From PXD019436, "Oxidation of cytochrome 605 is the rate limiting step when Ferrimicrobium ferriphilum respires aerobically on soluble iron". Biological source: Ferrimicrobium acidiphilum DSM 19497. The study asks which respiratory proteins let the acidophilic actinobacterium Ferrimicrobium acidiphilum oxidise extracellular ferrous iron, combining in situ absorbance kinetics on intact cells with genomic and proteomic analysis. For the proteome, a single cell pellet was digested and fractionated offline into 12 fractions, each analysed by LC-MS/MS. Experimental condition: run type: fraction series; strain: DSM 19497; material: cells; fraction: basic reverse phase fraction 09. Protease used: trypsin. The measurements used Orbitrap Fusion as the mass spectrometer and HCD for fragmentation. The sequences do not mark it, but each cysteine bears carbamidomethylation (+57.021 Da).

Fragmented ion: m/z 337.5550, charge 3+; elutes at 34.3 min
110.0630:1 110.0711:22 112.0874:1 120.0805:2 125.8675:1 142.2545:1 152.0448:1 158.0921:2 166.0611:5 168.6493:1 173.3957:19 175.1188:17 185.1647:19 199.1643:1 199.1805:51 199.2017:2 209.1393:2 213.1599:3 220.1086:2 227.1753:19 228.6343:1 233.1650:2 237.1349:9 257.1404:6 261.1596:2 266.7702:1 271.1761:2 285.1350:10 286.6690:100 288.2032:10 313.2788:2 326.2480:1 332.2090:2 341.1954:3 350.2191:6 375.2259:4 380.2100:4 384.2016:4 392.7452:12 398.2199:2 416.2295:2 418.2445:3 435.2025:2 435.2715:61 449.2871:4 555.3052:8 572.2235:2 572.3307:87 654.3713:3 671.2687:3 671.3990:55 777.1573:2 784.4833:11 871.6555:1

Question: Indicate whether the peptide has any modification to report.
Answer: The answer is no.

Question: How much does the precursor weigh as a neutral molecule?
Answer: The neutral mass is 1009.643 Da, from (m/z − 1.00728) × 3.

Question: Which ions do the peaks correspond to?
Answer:
110.0711: imm(H)
112.0874: imm(R-NH3)
120.0805: imm(F)
158.0921: y1-NH3
175.1188: y1
185.1647: internal-LV-CO
199.1805: a2
209.1393: internal-VH-CO
213.1599: internal-LV
227.1753: b2
233.1650: internal-FL-CO
237.1349: internal-VH
257.1404: internal-HF-CO
261.1596: internal-FL
271.1761: y2-NH3
285.1350: internal-HF
286.6690: y4²⁺
288.2032: y2
350.2191: internal-LVH
384.2016: internal-VHF
392.7452: y6²⁺
398.2199: internal-HFL
418.2445: y3-NH3
435.2715: y3
449.2871: y7²⁺
555.3052: y4-NH3
572.3307: y4
654.3713: y5-NH3
671.3990: y5
784.4833: y6

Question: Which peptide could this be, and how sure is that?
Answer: LLLVHFLR
P(correct): 99%

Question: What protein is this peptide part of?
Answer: Carbon monoxide dehydrogenase small chain (cutS, A0A0D8FW06), residues 20 to 27.

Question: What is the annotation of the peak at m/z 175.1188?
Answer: m/z 175.1188 = y1; the last residue (R), charge 1+.